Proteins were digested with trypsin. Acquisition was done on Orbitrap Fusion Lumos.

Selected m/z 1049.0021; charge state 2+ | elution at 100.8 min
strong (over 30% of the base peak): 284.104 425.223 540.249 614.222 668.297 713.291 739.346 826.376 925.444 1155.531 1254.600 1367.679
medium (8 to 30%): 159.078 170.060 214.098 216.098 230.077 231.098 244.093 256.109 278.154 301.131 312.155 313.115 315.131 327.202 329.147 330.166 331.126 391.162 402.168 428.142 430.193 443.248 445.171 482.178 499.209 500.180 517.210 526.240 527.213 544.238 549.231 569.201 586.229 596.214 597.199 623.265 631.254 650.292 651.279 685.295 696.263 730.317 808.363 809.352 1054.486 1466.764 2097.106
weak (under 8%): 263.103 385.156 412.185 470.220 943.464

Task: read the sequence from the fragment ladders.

The precursor is at m/z 1049.0021, its charge is 2+, and its neutral mass is 2095.990 Da.

The y ions, taken from the C-terminus, build up from water plus a proton (19.018):
y2 278.154: +259.136 = a gap consistent with K + M
y3 425.223: +147.069 = F
y4 540.249: +115.026 = D
y5 668.297: +128.048 = Q
y6 739.346: +71.049 = A
y7 826.376: +87.030 = S
y8 925.444: +99.068 = V
y9 1054.486: +129.042 = E
y10 1155.531: +101.045 = T
y11 1254.600: +99.069 = V
y12 1367.679: +113.079 = L/I
y13 1466.764: +99.085 = V
From the last y ion up to MH+: 630.23 = residues left unassigned

b series, read from the N-terminus, starting from a proton (1.007):
b2 301.131: +300.124 = a gap consistent with H + Y, or N + W
b4 517.210: +216.079 = a gap consistent with D + T, or E + S
b5 631.254: +114.044 = N
b6 730.317: +99.063 = V

The steps fix [gap 300.124][gap 216.079]NVLVTEVSAQDF[gap 259.136], where a mass stands for residues that they leave open. Mass does not tell L from I, so L stands for either.

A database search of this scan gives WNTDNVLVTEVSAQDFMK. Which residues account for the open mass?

- WN: calculated 300.122, observed 300.124
- TD: calculated 216.075, observed 216.079
- MK: calculated 259.135, observed 259.136
The whole peptide comes to 2095.988 Da, against 2095.990 measured.

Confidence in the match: very high, 99%
Interpreted peaks: int(SA) = 159.078; int(NT) = 216.098; int(DN) = 230.077; int(TE) = 231.098; int(QD) = 244.093; int(DF) = 263.103; y2 = 278.154; b2-NH3 = 284.104; b2 = 301.131; int(VTE-H2O) = 312.155; int(NTD-H2O) = 313.115; int(AQD) = 315.131; int(NVL) = 327.202; int(DNV) = 329.147; int(VTE) = 330.166; int(NTD) = 331.126; b3-NH3 = 385.156; int(QDF) = 391.162; y3 = 425.223; int(TDNV) = 430.193; int(LVTE) = 443.248; int(NTDN) = 445.171; b4-NH3 = 500.180; b4 = 517.210; y4 = 540.249; b5-NH3 = 614.222; b5 = 631.254; y5-H2O = 650.292; y5-NH3 = 651.279; y5 = 668.297; b6-NH3 = 713.291; b6 = 730.317; y6 = 739.346; y7-H2O = 808.363; y7-NH3 = 809.352; y7 = 826.376; y8 = 925.444; y9 = 1054.486; y10 = 1155.531; y11 = 1254.600; y12 = 1367.679; y13 = 1466.764